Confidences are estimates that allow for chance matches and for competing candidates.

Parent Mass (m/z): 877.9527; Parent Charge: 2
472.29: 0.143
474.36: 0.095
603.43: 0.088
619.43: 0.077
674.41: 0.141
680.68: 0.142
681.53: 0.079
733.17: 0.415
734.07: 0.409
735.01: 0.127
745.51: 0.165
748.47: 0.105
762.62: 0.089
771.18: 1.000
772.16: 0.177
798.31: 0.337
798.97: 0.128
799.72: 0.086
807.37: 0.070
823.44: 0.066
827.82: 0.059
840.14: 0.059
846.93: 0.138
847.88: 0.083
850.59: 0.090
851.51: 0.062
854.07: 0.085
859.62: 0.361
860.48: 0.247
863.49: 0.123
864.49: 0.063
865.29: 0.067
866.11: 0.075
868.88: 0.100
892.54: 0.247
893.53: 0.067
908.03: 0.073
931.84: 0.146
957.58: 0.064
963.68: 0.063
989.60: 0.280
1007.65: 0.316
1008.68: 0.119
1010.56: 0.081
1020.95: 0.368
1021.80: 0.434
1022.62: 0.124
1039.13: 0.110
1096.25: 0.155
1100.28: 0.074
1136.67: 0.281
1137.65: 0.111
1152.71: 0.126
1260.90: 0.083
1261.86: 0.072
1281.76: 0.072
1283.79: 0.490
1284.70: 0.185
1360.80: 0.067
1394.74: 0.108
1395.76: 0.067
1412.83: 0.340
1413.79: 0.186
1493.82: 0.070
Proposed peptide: TLKEFEDFAAELVSR
Estimated probability: 99%
Runners-up: -
Mods: none
Chemical formula: C79H123N19O26
Calculated mass: 1753.8887 Da
Precursor error: +1.2 ppm
Matched intensity: 50%
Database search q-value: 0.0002
Taxon: Chlamydomonas reinhardtii
Measured neutral mass: 1753.891 Da
Residues whose order the peaks leave open: S14-R15
Explained peaks: 472.29 = b4; 474.36 = y4; 603.43 = y5; 619.43 = b5; 674.41 = y6; 745.51 = y7; 748.47 = b6; 771.18 = y13++; 827.82 = y14++; 863.49 = b7; 864.49 = b7 isotope; 868.88 = p-H2O++; 892.54 = y8; 893.53 = y8 isotope; 989.60 = y9-H2O; 1007.65 = y9; 1008.68 = y9 isotope; 1010.56 = b8; 1136.67 = y10; 1137.65 = y10 isotope; 1152.71 = b10; 1281.76 = b11; 1283.79 = y11; 1284.70 = y11 isotope; 1394.74 = b12; 1412.83 = y12; 1413.79 = y12 isotope; 1493.82 = b13

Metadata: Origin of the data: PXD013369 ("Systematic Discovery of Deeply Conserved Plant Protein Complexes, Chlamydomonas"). Material from Chlamydomonas reinhardtii was analysed. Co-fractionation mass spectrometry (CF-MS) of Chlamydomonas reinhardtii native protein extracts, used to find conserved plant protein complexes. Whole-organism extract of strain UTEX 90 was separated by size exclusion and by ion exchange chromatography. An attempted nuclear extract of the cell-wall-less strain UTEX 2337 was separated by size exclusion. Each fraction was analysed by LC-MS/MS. Conditions of this sample: run type: fraction series; strain: UTEX 2337 (cell wall-less); material: whole cells; extract: nuclear extract (CelLytic PN kit); method: size exclusion fractionation (BioSep-SEC-s4000), Orbitrap Fusion; fraction: 27. The proteins underwent trypsin digestion. Fragment tolerance: 0.5 m/z.